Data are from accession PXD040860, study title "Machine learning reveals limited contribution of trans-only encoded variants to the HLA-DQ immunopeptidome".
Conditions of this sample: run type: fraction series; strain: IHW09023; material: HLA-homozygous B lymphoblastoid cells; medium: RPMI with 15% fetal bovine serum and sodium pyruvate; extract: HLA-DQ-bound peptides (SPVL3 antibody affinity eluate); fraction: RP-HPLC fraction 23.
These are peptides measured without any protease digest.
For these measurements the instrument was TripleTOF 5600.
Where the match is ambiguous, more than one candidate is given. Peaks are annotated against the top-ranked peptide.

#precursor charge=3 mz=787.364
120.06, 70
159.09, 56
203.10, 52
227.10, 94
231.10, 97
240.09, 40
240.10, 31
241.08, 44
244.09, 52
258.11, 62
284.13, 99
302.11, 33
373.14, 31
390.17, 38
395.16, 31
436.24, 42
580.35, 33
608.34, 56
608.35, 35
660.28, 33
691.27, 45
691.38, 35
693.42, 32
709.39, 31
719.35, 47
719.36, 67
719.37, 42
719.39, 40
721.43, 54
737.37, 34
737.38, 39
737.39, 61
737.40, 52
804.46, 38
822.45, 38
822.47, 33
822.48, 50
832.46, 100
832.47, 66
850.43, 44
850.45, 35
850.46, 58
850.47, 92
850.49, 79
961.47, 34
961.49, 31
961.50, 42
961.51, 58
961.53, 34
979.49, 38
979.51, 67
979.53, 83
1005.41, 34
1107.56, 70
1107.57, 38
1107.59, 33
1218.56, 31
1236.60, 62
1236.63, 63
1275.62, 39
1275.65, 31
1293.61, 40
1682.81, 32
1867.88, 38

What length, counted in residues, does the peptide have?
Its length is 19 residues.

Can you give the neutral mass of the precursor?
Evaluating 3 × (m/z − 1.00728) gives 2359.070 Da.

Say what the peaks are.
120.06 y1+; 227.10 b2+; 231.10 y2-H2O+; 284.13 int EGP; 390.17 int PEY; 436.24 b4-H2O+; 608.34 int PRAPW; 660.28 y5-H2O+; 691.27 int PEYWD; 719.36 b6-H2O+; 721.43 int PRAPWI; 737.38 b6+; 822.47 a7+; 832.46 b7-H2O+; 850.46 b7+; 961.49 b8-H2O+; 979.51 b8+; 1107.56 b9+; 1218.56 b10-H2O+; 1236.60 b10+; 1275.62 b11-H2O+; 1293.61 b11+; 1682.81 b14+

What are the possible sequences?
  EPRAPWIEQEGPEYWDQET, firm

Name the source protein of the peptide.
HLA class I histocompatibility antigen, A alpha chain (HLA-A, P04439), residues 70 to 88.

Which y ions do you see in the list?
y1.

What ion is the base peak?
m/z 832.46 is due to b7-H2O+, that is, the first 7 residues (EPRAPWI), charge 1+ after loss of water.

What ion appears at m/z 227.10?
The ion b2+ accounts for m/z 227.10: the first 2 residues (EP), charge 1+.